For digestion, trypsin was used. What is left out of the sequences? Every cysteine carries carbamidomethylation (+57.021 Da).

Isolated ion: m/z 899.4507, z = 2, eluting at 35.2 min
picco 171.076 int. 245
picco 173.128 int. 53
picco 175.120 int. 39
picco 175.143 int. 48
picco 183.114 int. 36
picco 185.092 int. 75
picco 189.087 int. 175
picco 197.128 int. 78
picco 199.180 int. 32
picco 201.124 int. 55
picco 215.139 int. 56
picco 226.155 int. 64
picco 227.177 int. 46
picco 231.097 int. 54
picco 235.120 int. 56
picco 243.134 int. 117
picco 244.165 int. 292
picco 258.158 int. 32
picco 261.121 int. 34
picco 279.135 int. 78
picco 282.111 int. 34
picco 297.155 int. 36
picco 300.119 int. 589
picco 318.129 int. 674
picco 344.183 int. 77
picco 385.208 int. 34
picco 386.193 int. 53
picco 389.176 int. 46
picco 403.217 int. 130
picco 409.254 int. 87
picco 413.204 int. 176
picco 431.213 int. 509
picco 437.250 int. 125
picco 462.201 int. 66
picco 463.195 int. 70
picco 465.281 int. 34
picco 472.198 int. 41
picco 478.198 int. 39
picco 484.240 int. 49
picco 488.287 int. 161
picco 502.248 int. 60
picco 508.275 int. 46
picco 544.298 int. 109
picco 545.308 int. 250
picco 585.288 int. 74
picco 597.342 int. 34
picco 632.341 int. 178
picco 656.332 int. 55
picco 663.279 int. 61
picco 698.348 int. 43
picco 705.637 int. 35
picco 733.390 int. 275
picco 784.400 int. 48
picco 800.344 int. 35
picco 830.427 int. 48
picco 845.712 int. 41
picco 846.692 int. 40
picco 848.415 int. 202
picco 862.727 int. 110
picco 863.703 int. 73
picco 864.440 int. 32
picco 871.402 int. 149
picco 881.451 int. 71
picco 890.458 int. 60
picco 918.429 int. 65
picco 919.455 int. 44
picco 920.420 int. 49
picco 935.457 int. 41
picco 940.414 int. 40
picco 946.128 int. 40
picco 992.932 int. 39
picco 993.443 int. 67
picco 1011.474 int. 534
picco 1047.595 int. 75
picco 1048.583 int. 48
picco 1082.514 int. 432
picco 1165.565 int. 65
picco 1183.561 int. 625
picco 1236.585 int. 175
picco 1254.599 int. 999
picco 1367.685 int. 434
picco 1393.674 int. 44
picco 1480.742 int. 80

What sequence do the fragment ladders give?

Precursor at m/z 899.4507 and 2+, hence neutral mass 1796.887 Da.

Reading the y ions from the C-terminus, with water plus a proton (19.018) as the start:
y2 244.165: +225.147 = a gap that fits K + P (order open)
y4 488.287: +244.122 = a gap that fits F + P, or L/I + M (order open)
y5 545.308: +57.021 = G
y6 632.341: +87.033 = S
y7 733.390: +101.049 = T
y8 848.415: +115.025 = D
y9 1011.474: +163.059 = Y
y10 1082.514: +71.040 = A
y11 1183.561: +101.047 = T
y12 1254.599: +71.038 = A
y13 1367.685: +113.086 = L/I
Gap from the last y ion to MH+: 430.21 = residues left unassigned

Reading from the N-terminal end, the b series starts at a proton (1.007):
b2 189.087: +188.080 = a gap that fits G + M, or S + T (order open)
b3 318.129: +129.042 = E
b4 431.213: +113.084 = L/I
b5 544.298: +113.085 = L/I

The steps fix <gap 188.080>ELLATAYDTSG<gap 244.122><gap 225.147>, where a mass stands for residues that they leave open. I and L are not distinguished.

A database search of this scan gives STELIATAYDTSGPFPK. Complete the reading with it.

188.080: ST, 188.080 by calculation
244.122: PF, 244.121 by calculation
225.147: PK, 225.148 by calculation
Total: 1796.883 Da calculated, 1796.887 Da from the precursor.

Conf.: confident
Annotated peaks: 244.17 -> y2 +PK; 488.29 -> y4 +PF; 545.31 -> y5 +G; 632.34 -> y6 +S; 733.39 -> y7 +T; 848.42 -> y8 +D; 1011.47 -> y9 +Y; 1082.51 -> y10 +A; 1183.56 -> y11 +T; 1254.60 -> y12 +A; 1367.69 -> y13 +I; 189.09 -> b2 +ST; 318.13 -> b3 +E; 431.21 -> b4 +L; 544.30 -> b5 +I; 226.16 -> y2-H2O; 1236.59 -> y12-H2O; 171.08 -> b2-H2O; 300.12 -> b3-H2O; 413.20 -> b4-H2O; 403.22 -> a4; 199.18 -> LI-CO internal; 215.14 -> EL-CO internal; 227.18 -> LI internal; 231.10 -> TE internal; 243.13 -> EL internal; 344.18 -> TEL internal